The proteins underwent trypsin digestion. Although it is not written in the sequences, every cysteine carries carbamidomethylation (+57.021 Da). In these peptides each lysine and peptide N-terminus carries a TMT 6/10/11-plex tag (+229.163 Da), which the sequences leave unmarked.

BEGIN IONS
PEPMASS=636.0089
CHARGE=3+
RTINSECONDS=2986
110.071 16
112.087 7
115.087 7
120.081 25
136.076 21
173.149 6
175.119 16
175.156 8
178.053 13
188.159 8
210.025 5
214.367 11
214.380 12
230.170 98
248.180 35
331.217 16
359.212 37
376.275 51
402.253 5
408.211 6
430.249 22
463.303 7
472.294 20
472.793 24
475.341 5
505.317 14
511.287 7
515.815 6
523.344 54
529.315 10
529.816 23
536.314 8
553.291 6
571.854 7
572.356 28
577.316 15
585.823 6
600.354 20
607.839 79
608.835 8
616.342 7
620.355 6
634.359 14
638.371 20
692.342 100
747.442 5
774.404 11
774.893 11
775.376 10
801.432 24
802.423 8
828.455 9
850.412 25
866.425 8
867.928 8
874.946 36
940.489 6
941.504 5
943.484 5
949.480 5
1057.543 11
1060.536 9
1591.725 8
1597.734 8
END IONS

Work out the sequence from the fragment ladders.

With a charge of 3+, the precursor at m/z 636.0089 amounts to 1905.005 Da as a neutral molecule.

y ladder from the C-terminus, baseline water + proton = 19.018:
y1 376.275: +357.257 = K(+229.16)
y2 523.344: +147.069 = F
y3 638.371: +115.027 = D
y4 801.432: +163.061 = Y
From the last y ion to the intact peptide (MH+): 1104.58 = residues not identified by this step

b series, N-terminal residue first, counted from a proton (1.007):
b1 359.212: +358.205 = E with the terminal +229.16
b2 430.249: +71.037 = A
b3 577.316: +147.067 = F
b4 692.342: +115.026 = D
b6 850.412: +158.070 = a mass that would fit A + S, or G + T
b7 949.480: +99.068 = V

Given the precursor mass, the b ion at 949.480 and the y ion at 801.432 break bonds that are 156.11 apart: R

Reading, N- to C-terminus: EAFD[gap 158.070]VRYDFK (unresolved stretches are given as masses).

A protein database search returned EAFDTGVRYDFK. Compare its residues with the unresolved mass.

The gap of 158.070 is TG, calculated 158.069.
The whole peptide comes to 1905.004 Da, against 1905.005 measured.

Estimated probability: 99%
Interpreted peaks: 112.087 [imm(R-NH3)], 120.081 [imm(F)], 136.076 [imm(Y)], 230.170 [intact tag], 331.217 [a1], 359.212 [b1], 376.275 [y1], 402.253 [a2], 430.249 [b2], 523.344 [y2], 553.291 [b8^2+], 577.316 [b3], 607.839 [y8^2+], 620.355 [y3-H2O], 638.371 [y3], 692.342 [b4], 774.404 [y11^2+], 775.376 [b5-H2O], 801.432 [y4], 850.412 [b6], 949.480 [b7]